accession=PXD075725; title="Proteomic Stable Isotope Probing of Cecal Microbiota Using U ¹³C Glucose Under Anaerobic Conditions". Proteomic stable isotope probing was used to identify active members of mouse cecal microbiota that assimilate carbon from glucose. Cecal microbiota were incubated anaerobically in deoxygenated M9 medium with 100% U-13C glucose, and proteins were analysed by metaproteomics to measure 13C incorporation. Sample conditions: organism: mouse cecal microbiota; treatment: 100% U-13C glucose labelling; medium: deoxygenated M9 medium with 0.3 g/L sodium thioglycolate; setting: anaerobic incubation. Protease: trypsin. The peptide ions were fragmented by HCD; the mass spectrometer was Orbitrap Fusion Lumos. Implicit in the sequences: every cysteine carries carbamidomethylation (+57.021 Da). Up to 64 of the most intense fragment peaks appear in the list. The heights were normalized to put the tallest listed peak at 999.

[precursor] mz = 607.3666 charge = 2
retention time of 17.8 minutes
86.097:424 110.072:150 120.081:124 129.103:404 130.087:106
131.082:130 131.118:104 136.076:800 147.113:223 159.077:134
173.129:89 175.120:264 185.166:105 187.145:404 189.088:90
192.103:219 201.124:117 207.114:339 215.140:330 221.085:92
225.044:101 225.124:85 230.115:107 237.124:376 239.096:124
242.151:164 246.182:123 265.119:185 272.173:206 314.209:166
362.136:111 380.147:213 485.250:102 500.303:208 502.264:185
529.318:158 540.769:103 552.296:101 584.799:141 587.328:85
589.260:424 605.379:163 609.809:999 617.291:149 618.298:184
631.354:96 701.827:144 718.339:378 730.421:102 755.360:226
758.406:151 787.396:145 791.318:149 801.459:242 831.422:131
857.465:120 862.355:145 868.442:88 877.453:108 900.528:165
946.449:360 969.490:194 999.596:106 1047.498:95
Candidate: TIVVAVKDNVR (near certain, 99%)
Formula: C53H96N16O16
Calculated monoisotopic mass: 1212.7190 Da
Precursor error: -0.3 ppm
Explained intensity: 20%
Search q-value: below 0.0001
Measured neutral mass: 1212.719 Da
Ions assigned: 86.10 is Imm-L/I, 187.15 is a2, 215.14 is b2, 175.12 is y1, 801.46 is y7, 500.30 is y9++, 314.21 is b3, 900.53 is y8, 999.60 is y9, 730.42 is y6, 485.25 is y4-H2O, 631.35 is y5